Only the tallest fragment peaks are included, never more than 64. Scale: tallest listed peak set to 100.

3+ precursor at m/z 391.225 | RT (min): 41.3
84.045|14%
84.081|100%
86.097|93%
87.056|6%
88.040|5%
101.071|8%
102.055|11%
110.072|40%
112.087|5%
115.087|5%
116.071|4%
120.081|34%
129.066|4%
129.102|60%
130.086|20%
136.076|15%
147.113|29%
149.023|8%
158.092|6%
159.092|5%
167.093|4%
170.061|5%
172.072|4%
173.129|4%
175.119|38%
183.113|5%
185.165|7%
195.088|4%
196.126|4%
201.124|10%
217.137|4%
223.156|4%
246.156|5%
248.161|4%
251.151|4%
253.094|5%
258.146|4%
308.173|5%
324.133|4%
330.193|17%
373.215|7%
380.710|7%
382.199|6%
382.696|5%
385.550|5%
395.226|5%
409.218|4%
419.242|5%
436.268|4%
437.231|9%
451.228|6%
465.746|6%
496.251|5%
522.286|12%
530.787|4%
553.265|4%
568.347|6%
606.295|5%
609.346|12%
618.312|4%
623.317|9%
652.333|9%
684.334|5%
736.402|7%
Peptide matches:
  KLGHLNNFTK (confidence 99%)
PTMs: none | Bonds covered: 8 of 9 | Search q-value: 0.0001 | From protein: Rapamycin-insensitive companion of mTOR (RICTOR, Q6R327) | Location: 56-65 | Taxon: Homo sapiens
Ion assignments: 84.081 -> immonium K-NH3, 86.097 -> immonium L/I, 87.056 -> immonium N, 110.072 -> immonium H, 116.071 -> y2-NH3^2+, 120.081 -> immonium F, 129.102 -> y1-H2O, 130.086 -> y1-NH3, 147.113 -> y1, 248.161 -> y2, 308.173 -> LGH internal, 380.710 -> b7-NH3^2+, 385.550 -> precursor-NH3^3+, 395.226 -> y3, 419.242 -> b4-NH3, 436.268 -> b4, 437.231 -> y7^2+, 465.746 -> y8^2+, 522.286 -> y9^2+, 606.295 -> y5-NH3, 623.317 -> y5, 736.402 -> y6

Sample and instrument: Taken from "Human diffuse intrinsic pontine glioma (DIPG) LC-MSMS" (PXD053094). Sample origin: Homo sapiens. Experimental condition: material: anti-Flag immunoprecipitate from whole-cell lysate; extract: Flag affinity pull-down, SDS-PAGE gel bands. Enzyme used for proteolysis: trypsin. Instrument: Q Exactive HF, HCD.